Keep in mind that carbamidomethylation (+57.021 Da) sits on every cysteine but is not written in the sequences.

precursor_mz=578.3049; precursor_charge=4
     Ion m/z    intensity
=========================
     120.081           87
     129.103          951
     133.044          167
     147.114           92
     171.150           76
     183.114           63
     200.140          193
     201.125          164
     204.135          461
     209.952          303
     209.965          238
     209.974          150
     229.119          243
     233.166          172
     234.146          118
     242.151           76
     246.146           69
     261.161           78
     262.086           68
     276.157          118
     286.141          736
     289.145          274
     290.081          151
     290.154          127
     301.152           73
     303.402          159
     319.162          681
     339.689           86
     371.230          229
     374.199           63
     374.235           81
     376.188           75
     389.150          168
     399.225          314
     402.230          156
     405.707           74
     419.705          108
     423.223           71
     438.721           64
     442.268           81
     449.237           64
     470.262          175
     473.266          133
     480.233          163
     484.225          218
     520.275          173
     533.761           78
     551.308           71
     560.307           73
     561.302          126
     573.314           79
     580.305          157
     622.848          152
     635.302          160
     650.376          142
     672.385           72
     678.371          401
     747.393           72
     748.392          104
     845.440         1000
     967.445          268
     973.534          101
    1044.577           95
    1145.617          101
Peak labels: y1 +K 147.114 | y2 +S 234.146 | y4 +SQ 449.237 | y5 +A 520.275 | y6 +D 635.302 | y7 +L 748.392 | y8 +P 845.440 | y8^2 423.223 | y9 +K 973.534 | y10 +A 1044.577 | y11 +T 1145.617 | y11^2 573.314 | y12^2 +V 622.848 | y13^2 +V 672.385 | b4 480.233 | b5^2 +V 290.154 | b6 +V 678.371 | b6^2 339.689 | b7^2 +C 419.705 | b8 +E 967.445 | b8^2 484.225 | b9^2 +V 533.761 | y1-H2O 129.103 | b2-H2O 276.157 | a6 650.376 | internal-GEV 286.141 | internal-VVTA 371.230 | internal-VCE 389.150 | imm(C(cam)) 133.044
Hits: {"HRGEVVCEVVTAKPLDASQSK": "99%"}
Elemental formula: C97H164N30O33S; Monoisotopic mass: 2309.1798 Da; Mass error: +4.6 ppm; Cleavages seen: 16 of 20; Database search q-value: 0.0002; Specificity: one end was not made by the enzyme

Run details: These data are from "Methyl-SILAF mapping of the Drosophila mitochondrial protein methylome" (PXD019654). The sample is from Drosophila melanogaster. Peptides were produced with trypsin as the protease. Fragment ions were generated by HCD.